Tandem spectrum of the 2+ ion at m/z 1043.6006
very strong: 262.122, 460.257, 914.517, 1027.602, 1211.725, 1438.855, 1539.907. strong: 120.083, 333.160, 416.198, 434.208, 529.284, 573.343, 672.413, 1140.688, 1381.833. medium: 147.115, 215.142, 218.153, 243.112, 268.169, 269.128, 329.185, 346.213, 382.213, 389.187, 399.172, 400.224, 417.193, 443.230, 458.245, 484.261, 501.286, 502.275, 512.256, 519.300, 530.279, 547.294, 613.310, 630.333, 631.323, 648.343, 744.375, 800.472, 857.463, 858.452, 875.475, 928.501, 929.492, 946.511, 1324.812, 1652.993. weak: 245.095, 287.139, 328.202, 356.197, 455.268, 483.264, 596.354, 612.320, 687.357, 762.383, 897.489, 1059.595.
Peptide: FNATLTGGLALLNQVINQAK - almost certain
Modified residues: none; Molecular formula: C93H156N26O28; Cleavages seen: 18 of 19; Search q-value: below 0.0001
Peaks accounted for: 120.083 = imm F, 147.115 = y1, 215.142 = internal TL, 218.153 = y2, 243.112 = internal NQ, 245.095 = b2-NH3, 262.122 = b2, 269.128 = internal NAT-H2O, 287.139 = internal NAT, 328.202 = y3-H2O, 329.185 = y3-NH3, 333.160 = b3, 346.213 = y3, 356.197 = internal LNQ, 400.224 = internal NATL, 416.198 = b4-H2O, 434.208 = b4, 443.230 = y4-NH3, 455.268 = internal LNQV, 460.257 = y4, 519.300 = a5, 529.284 = b5-H2O, 547.294 = b5, 573.343 = y5, 630.333 = b6-H2O, 631.323 = b6-NH3, 648.343 = b6, 672.413 = y6, 687.357 = b7-H2O, 744.375 = b8-H2O, 762.383 = b8, 800.472 = y7, 857.463 = b9-H2O, 858.452 = b9-NH3, 875.475 = b9, 897.489 = y8-NH3, 914.517 = y8, 928.501 = b10-H2O, 929.492 = b10-NH3, 946.511 = b10, 1027.602 = y9, 1059.595 = b11, 1140.688 = y10, 1211.725 = y11, 1324.812 = y12, 1381.833 = y13, 1438.855 = y14, 1539.907 = y15, 1652.993 = y16

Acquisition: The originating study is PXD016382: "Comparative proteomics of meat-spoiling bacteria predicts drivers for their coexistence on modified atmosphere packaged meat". Experimental condition: material: bacterial cells; medium: meat simulation medium; time: exponential growth phase. Digested with trypsin. Fragment spectra were generated by HCD and measured on Q Exactive HF-X.